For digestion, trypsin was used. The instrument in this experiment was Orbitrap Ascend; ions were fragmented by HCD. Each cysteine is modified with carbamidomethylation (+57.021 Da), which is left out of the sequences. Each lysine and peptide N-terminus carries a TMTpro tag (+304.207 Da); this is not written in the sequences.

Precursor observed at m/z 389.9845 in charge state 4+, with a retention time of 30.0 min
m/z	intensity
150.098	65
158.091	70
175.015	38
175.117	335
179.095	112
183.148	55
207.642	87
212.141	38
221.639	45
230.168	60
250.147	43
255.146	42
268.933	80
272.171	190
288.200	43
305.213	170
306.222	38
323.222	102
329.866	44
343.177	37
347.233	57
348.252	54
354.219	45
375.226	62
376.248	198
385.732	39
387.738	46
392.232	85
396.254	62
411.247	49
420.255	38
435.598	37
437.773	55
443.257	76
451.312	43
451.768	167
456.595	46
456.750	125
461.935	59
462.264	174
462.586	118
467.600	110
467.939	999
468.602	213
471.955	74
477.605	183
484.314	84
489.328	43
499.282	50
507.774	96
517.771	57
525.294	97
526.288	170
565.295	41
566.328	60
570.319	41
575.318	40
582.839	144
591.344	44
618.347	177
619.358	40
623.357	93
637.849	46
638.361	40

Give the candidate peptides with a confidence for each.
* ALREQLNRPR (0.99)

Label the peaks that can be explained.
158.091 -> y1-NH3, 175.117 -> y1, 255.146 -> y2-NH3, 272.171 -> y2, 305.213 -> whole tag, 323.222 -> b3++, 348.252 -> a1, 376.248 -> b1, 385.732 -> parent-NH3++++, 387.738 -> b4++, 392.232 -> y6++, 411.247 -> y3-NH3, 443.257 -> b5-NH3++, 451.768 -> b5++, 456.750 -> y7++, 489.328 -> b2, 525.294 -> y4-NH3, 526.288 -> y8-NH3++, 582.839 -> y9-NH3++, 591.344 -> y9++, 638.361 -> y5-NH3

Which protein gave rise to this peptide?
Small ribosomal subunit protein mS34 (MRPS34, P82930, Homo sapiens), residues 20 to 29.

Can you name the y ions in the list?
y1, y2, y6, y7 and y9.